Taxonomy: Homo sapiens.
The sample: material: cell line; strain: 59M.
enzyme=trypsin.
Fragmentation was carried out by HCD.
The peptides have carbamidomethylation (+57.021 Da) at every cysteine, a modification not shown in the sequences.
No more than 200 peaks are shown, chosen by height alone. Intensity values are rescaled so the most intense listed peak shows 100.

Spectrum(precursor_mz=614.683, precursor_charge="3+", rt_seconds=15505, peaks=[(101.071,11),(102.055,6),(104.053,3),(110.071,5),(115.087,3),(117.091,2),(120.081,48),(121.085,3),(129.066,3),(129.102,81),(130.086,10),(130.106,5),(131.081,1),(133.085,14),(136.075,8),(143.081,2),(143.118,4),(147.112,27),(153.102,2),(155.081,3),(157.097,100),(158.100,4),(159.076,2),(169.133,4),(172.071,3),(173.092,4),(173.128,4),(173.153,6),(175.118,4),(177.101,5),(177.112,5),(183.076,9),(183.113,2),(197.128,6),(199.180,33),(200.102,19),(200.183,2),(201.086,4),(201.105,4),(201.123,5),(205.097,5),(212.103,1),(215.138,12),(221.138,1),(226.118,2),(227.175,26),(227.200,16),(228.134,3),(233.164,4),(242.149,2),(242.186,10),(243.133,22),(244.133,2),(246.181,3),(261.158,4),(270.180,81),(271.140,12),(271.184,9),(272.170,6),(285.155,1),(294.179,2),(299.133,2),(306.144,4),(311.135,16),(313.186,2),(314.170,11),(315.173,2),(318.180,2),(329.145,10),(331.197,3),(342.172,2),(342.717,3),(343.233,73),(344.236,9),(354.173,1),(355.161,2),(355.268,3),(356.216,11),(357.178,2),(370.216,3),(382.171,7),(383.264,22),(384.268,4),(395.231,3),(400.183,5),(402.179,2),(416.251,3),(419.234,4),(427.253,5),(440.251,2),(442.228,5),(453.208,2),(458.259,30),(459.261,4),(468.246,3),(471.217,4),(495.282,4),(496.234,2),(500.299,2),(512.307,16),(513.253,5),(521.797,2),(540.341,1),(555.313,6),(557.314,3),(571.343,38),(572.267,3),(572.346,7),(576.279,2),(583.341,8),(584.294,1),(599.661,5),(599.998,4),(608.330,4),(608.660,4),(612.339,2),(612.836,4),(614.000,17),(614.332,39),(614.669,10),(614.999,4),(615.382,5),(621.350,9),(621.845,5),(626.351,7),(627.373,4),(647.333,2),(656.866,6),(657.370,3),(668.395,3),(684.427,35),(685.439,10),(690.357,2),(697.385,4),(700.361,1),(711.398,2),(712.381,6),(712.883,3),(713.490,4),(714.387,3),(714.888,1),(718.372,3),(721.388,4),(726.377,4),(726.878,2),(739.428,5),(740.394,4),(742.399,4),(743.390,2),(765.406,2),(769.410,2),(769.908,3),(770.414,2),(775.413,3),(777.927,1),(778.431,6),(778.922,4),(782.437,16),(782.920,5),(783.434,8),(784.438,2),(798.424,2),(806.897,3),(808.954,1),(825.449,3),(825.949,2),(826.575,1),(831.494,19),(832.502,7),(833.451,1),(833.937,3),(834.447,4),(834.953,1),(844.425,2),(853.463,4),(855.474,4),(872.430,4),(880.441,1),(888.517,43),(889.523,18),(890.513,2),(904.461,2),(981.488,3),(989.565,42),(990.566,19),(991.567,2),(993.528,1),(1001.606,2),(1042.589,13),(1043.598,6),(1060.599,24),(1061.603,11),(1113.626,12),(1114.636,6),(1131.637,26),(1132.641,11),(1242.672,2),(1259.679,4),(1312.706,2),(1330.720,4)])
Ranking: {"(+43.01)-LLLEAQAATGFLLDPVK": "99%"}
Modified residues: carbamylation on the N-terminus; Formula: C85H140N20O25; Theoretical neutral mass: 1841.0299 Da; Intensity explained: 74%; Bond coverage: 16 of 16; Observed mass: 1841.027 Da
Peak labels:
m/z 147.112: y1
m/z 246.181: y2
m/z 343.233: y3
m/z 458.259: y4
m/z 571.343: y5
m/z 684.427: y6
m/z 342.717: y6^2
m/z 831.494: y7
m/z 416.251: y7^2
m/z 888.517: y8
m/z 989.565: y9
m/z 495.282: y9^2
m/z 1060.599: y10
m/z 1131.637: y11
m/z 157.097: b1
m/z 270.180: b2
m/z 383.264: b3
m/z 512.307: b4
m/z 583.341: b5
m/z 711.398: b6
m/z 782.437: b7
m/z 130.086: y1-NH3
m/z 440.251: y4-H2O
m/z 1042.589: y10-H2O
m/z 521.797: y10-H2O^2
m/z 1113.626: y11-H2O
m/z 557.314: y11-H2O^2
m/z 1242.672: y12-NH3
m/z 621.350: y12-H2O^2
m/z 656.866: y13-H2O^2
m/z 721.388: y14-H2O^2
m/z 777.927: y15-H2O^2
m/z 765.406: b7-NH3
m/z 993.528: b10-H2O
m/z 129.102: a1
m/z 242.186: a2
m/z 355.268: a3
m/z 115.087: internal AA-CO
m/z 131.081: internal TG-CO
m/z 143.081: internal AA
m/z 155.081: internal AT-H2O
m/z 159.076: internal TG
m/z 169.133: internal PV-CO
m/z 173.092: internal AT
m/z 177.101: internal GF-CO
m/z 183.076: internal EA-H2O
m/z 197.128: internal PV
m/z 199.180: internal LL-CO
m/z 200.102: internal AQ
m/z 201.086: internal EA
m/z 205.097: internal GF
m/z 215.138: internal LE-CO
m/z 227.175: internal LL
m/z 233.164: internal FL-CO
m/z 243.133: internal LE
m/z 261.158: internal FL
m/z 271.140: internal AQA
m/z 306.144: internal TGF
m/z 311.135: internal EAQ-H2O
m/z 314.170: internal LEA
m/z 318.180: internal GFL
m/z 329.145: internal EAQ
m/z 356.216: internal LLE
m/z 400.183: internal EAQA
m/z 427.253: internal LLEA
m/z 442.228: internal LEAQ
m/z 101.071: immonium Q
m/z 102.055: immonium E
m/z 120.081: immonium F
m/z 121.085: immonium F iso1
m/z 130.106: a1 iso1
m/z 158.100: b1 iso1
m/z 200.183: internal LL-CO iso1
m/z 201.105: internal AQ iso1
m/z 271.184: b2 iso1
m/z 315.173: internal LEA iso1
m/z 344.236: y3 iso1
m/z 384.268: b3 iso1
m/z 459.261: y4 iso1
m/z 572.346: y5 iso1
m/z 657.370: y13-H2O^2 iso1
m/z 783.434: b7 iso1
m/z 784.438: b7 iso2
m/z 832.502: y7 iso1
m/z 889.523: y8 iso1
m/z 990.566: y9 iso1
m/z 991.567: y9 iso2
m/z 1043.598: y10-H2O iso1
m/z 1061.603: y10 iso1
m/z 1114.636: y11-H2O iso1
m/z 1132.641: y11 iso1